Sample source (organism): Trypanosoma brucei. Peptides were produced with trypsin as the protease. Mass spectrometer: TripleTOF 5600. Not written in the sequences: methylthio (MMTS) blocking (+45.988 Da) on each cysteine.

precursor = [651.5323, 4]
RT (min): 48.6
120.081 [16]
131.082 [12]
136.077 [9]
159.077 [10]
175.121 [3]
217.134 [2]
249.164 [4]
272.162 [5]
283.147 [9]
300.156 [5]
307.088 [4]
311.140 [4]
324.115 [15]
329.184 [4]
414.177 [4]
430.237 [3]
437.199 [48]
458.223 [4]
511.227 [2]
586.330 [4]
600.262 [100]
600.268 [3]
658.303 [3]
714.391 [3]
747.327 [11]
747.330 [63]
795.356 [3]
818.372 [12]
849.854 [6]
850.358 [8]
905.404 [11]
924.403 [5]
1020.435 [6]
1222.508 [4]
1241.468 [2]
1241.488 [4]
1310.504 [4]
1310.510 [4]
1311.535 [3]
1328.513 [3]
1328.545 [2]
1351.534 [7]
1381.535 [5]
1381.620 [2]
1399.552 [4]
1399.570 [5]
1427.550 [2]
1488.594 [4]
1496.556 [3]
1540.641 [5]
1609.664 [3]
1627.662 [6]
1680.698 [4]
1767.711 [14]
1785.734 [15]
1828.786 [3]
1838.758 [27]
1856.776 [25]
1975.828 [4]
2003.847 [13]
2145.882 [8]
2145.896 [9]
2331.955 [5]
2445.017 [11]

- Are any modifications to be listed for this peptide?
  Nope.

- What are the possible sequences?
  {"SALGEPFEHFHESDDSAFYICR": 0.99}

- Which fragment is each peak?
  y4 = 600.262, y5 = 747.330, y3 = 437.199, b17-H2O = 1838.758, b17 = 1856.776, immonium F = 120.081, y2 = 324.115, b16 = 1785.734, b16-H2O = 1767.711, b18 = 2003.847, a2 = 131.082, y6 = 818.372, y7 = 905.404, y20 = 2445.017, b2 = 159.077, internal FY-CO = 283.147, immonium Y = 136.077, b15++ isotope = 850.358, y17 = 2145.882, y11 = 1351.534, b15++ = 849.854, y8 = 1020.435, y19 = 2331.955, internal LGE = 300.156, b3 = 272.162, y2-NH3 = 307.088, b5 = 458.223, internal FEH = 414.177, y12 = 1488.594, internal FY = 311.140, a18 = 1975.828, b15-H2O = 1680.698, y10 = 1222.508, b4 = 329.184, a17 = 1828.786, internal PFEHFH = 795.356, y1 = 175.121, internal PFEHF = 658.303, a5 = 430.237, internal PFEH = 511.227, b12 = 1381.620

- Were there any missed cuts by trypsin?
  Missed sites: 0.

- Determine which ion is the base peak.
  m/z 600.262: y4, the last 4 residues (YICR), charge 1+.

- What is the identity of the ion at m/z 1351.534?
  m/z 1351.534, ion y11, the last 11 residues (ESDDSAFYICR), charge 1+.

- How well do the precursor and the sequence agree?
  Theoretical m/z = 651.5296, thus error = +4.1 ppm.